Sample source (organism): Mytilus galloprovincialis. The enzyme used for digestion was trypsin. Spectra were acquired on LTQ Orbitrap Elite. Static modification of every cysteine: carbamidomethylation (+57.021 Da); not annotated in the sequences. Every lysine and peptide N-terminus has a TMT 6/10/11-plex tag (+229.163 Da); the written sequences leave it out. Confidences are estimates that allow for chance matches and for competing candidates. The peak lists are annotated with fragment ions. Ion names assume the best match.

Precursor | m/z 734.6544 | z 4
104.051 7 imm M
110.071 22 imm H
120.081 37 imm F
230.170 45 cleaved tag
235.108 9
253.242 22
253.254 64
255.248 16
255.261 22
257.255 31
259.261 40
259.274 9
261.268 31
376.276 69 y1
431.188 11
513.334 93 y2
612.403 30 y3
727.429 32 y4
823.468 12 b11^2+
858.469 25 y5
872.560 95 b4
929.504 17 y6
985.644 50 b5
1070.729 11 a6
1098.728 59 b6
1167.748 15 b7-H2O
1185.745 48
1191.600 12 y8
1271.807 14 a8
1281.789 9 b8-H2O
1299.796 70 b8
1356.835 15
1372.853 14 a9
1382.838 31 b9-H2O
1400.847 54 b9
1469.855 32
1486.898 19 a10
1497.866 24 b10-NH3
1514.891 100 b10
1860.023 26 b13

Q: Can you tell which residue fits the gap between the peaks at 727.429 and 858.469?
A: Here the gap is 131.040, a match for methionine (M) with its residue mass of 131.040.

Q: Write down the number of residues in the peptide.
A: The peptide has 20 residues.

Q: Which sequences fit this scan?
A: GKLDLLSNTNMVDFAMDVHK
Chance of being right: 99%

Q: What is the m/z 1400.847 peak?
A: That peak, m/z 1400.847, is b9: the first 9 residues (GKLDLLSNT), charge 1+.